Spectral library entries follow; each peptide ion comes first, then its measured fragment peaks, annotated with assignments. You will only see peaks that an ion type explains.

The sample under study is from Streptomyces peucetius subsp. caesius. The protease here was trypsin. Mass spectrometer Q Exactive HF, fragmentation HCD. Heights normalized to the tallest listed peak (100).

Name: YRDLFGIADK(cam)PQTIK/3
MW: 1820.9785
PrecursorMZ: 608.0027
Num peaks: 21
129.103 26 y1-H2O
130.086 26 y1-NH3
136.075 30 Y immonium
147.113 25 y1
309.156 21 int(PQT-H2O)
327.165 15 int(PQT)
361.243 10 y3
435.199 7 b3
479.274 9 y8 2+
548.283 13 b4
586.359 50 y5
695.350 9 b5
724.382 10 a6
731.373 7 b12 2+
752.372 100 b6
771.469 9 y6
837.461 27 a7
865.458 24 b7
886.500 19 y7
957.529 26 y8
1051.518 29 b9
Chance of being right: 90%